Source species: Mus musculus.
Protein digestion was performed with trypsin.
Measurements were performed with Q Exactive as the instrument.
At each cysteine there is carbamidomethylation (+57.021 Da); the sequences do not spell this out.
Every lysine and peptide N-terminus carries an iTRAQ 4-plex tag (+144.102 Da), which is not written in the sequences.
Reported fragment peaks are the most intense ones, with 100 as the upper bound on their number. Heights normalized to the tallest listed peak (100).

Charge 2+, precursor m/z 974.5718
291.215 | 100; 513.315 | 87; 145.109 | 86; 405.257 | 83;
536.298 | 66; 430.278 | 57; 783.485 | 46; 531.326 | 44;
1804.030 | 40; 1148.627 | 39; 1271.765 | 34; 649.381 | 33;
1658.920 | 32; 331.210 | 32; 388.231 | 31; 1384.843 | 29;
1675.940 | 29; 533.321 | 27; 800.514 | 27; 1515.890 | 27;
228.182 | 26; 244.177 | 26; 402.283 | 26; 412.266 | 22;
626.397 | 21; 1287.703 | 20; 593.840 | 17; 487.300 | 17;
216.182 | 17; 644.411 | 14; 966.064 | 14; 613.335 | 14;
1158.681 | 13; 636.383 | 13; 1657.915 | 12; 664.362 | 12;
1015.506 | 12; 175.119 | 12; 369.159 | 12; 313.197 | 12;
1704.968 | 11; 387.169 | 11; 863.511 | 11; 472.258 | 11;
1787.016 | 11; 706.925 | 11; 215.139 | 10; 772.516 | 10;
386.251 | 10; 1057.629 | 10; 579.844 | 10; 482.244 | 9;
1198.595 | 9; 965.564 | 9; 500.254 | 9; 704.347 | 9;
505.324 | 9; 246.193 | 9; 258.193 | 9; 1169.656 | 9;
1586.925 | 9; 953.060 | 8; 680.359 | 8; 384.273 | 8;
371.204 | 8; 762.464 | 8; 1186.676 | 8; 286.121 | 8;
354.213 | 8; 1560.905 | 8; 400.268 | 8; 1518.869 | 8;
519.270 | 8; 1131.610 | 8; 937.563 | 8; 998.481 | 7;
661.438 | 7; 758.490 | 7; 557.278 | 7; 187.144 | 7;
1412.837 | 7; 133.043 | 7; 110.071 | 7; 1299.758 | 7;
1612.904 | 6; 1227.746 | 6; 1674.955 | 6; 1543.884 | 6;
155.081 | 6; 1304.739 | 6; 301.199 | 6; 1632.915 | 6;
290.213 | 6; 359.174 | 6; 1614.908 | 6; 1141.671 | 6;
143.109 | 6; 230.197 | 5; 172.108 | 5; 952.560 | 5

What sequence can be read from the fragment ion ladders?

The precursor appears at m/z 974.5718 with charge 2+; its neutral mass is 1947.129 Da.

y ions in order from the C-terminus, measured from water plus a proton (19.018):
y1 291.215: +272.197 = K(+144.10)
y2 405.257: +114.042 = N
y3 536.298: +131.041 = M
y4 649.381: +113.083 = L/I
y5 762.464: +113.083 = L/I
y6 863.511: +101.047 = T
y? 1148.627: +285.116 = residues not identified by this step
y? 1304.739: +156.112 = R
y? 1518.869: +214.130 = a gap (could be L/I + T, in either order)
y? 1704.968: +186.099 = a gap (could be W, or S + V, in either order)
The last y ion falls 243.17 short of MH+, which corresponds to V with the terminal +144.10

From a start of one proton (1.007), the b ions read from the N-terminal end:
b1 244.177: +243.170 = V with the terminal +144.10
b2 331.210: +87.033 = S
b3 430.278: +99.068 = V
b4 531.326: +101.048 = T
b5 644.411: +113.085 = L/I
b6 800.514: +156.103 = R
b? 1186.676: +386.162 = residues not identified by this step
b? 1299.758: +113.082 = L/I
b? 1412.837: +113.079 = L/I
b? 1543.884: +131.047 = M
b? 1657.915: +114.031 = N
Delta mass, final b ion to full peptide (MH+ minus water): 272.21 = K(+144.10)

Putting the steps together: VSVTLR(285.116 Da)TLLMNK. This is not a full sequence. Read L as L or I.

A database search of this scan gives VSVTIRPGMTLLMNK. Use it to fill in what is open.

285.116 = PGM (calculated 285.115)
Total: 1947.125 Da calculated, 1947.129 Da from the precursor.

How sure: 99%
Ions assigned: 291.215: y(1), 513.315: b(4)-H2O, 145.109: cleaved tag, 405.257: y(2), 536.298: y(3), 430.278: b(3), 783.485: b(6)-NH3, 531.326: b(4), 1148.627: y(9), 1271.765: a(11), 649.381: y(4), 331.210: b(2), 388.231: y(2)-NH3, 1384.843: a(12), 800.514: b(6), 1515.890: a(13), 244.177: b(1), 402.283: a(3), 412.266: b(3)-H2O, 626.397: b(5)-H2O, 1287.703: y(10)-NH3, 593.840: b(10) 2+, 216.182: a(1), 644.411: b(5), 966.064: p-NH3 2+, 613.335: internal PGMTLL, 1158.681: a(10), 1657.915: b(14), 313.197: b(2)-H2O, 1704.968: y(14), 387.169: internal PGMT, 863.511: y(6), 472.258: internal LLMN, 706.925: b(12) 2+, 215.139: internal TI, 772.516: a(6), 965.564: p-H2O 2+, 500.254: internal PGMTL, 1169.656: b(10)-NH3, 762.464: y(5), 1186.676: b(10), 286.121: internal PGM, 1518.869: y(12), 519.270: y(3)-NH3, 1131.610: y(9)-NH3, 937.563: b(8)-NH3, 187.144: internal TI-CO, 1412.837: b(12), 1299.758: b(11), 1543.884: b(13), 155.081: internal PG, 1304.739: y(10), 359.174: internal LMN